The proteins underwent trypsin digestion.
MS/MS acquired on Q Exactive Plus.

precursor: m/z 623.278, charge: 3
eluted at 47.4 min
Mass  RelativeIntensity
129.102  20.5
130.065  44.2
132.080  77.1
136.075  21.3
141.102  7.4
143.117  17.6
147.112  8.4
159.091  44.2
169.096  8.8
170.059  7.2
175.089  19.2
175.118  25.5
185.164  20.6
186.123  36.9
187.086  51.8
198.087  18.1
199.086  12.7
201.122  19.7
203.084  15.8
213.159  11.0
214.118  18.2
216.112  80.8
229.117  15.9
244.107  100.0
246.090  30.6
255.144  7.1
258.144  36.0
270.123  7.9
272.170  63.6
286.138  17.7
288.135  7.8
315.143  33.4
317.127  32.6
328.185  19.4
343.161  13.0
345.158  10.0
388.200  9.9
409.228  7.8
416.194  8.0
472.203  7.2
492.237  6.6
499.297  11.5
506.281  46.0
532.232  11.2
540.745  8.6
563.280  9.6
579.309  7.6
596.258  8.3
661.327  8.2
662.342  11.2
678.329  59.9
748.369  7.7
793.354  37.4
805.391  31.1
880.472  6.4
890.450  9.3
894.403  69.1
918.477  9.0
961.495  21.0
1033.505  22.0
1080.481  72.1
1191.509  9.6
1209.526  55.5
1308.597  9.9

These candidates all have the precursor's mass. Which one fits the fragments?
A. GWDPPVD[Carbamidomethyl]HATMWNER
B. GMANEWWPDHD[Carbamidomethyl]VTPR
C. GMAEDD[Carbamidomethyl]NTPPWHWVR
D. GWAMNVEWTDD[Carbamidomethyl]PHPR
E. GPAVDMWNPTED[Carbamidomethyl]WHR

Answer: D (GWAMNVEWTDD[Carbamidomethyl]PHPR). The counts of b and y ions that match are 2 for A, 2 for B, 2 for C, 13 for D and 1 for E.

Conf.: 0.90
Peaks accounted for:
W immonium 159.091
int(AM-CO) 175.089
y1 175.118
int(NV-CO) 186.123
int(VE-CO) 201.122
int(AM) 203.084
int(NV) 214.118
a2 216.112
int(VE) 229.117
b2 244.107
int(MN) 246.090
y2-NH3 255.144
int(WT-H2O) 270.123
y2 272.170
int(WT) 288.135
b3 315.143
int(AMN) 317.127
int(NVE) 343.161
int(MNV) 345.158
y3 409.228
int(AMNV) 416.194
y4 506.281
y8-NH3++ 532.232
y8++ 540.745
y9-H2O++ 596.258
y5 678.329
y6 793.354
y7 894.403
y8 1080.481
y9-H2O 1191.509
y9 1209.526
y10 1308.597